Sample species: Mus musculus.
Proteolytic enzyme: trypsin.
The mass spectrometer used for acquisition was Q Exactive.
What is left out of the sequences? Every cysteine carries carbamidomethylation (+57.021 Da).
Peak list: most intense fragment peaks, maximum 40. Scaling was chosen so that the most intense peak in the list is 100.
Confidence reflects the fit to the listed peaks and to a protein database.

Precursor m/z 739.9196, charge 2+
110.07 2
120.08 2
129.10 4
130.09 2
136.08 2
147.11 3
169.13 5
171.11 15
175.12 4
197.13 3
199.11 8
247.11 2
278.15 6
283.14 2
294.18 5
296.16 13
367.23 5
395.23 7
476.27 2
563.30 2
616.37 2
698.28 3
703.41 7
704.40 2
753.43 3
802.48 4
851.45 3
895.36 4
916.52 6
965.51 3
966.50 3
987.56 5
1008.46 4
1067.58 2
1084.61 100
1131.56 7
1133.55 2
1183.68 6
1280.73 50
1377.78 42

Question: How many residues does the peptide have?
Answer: 15 residues in total.

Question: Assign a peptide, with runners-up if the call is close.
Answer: TPPVPANVSGATVLR, 99%

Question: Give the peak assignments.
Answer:
  175.12 y1
  616.37 y6
  703.41 y7
  802.48 y8
  916.52 y9
  987.56 y10
  1084.61 y11
  1183.68 y12
  1280.73 y13
  1377.78 y14
  199.11 b2
  296.16 b3
  395.23 b4
  1067.58 y11-NH3
  278.15 b3-H2O
  171.11 a2
  367.23 a4
  169.13 PV-CO internal
  197.13 PV internal
  283.14 PAN internal
  294.18 PPV internal